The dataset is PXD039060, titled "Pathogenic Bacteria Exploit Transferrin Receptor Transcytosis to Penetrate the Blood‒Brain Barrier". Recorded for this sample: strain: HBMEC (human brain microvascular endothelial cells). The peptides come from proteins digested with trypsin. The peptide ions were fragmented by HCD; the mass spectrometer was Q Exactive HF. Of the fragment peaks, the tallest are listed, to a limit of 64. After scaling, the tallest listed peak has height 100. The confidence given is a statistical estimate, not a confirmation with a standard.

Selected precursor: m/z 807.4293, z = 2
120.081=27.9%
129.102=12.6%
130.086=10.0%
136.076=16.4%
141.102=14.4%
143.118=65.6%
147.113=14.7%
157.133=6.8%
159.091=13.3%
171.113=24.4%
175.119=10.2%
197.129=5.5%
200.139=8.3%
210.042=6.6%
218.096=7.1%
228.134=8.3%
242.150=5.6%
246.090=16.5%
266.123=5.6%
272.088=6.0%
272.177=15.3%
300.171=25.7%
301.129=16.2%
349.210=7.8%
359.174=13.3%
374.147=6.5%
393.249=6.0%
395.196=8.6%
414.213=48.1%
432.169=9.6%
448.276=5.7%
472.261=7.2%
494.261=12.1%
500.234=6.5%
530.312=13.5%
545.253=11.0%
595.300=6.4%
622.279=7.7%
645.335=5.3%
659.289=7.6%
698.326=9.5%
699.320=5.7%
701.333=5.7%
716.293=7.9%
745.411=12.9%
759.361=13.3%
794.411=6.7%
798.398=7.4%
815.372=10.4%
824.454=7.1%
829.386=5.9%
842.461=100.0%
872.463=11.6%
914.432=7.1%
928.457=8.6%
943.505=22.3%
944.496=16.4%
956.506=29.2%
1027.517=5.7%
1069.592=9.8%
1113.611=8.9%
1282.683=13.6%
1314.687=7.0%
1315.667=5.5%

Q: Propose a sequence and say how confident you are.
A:
- IWNMLNPPAEVTTK - very likely, 90%

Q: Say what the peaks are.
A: 129.102 y1-H2O | 130.086 y1-NH3 | 147.113 y1 | 159.091 immonium W | 272.177 a2 | 300.171 b2 | 349.210 y3 | 359.174 NML internal | 395.196 PPAE internal | 414.213 b3 | 432.169 WNM internal | 448.276 y4 | 494.261 PPAEV internal | 545.253 b4 | 745.411 y7 | 824.454 y8-H2O | 842.461 y8 | 956.506 y9 | 1069.592 y10 | 1314.687 y12

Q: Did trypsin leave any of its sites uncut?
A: Zero missed sites.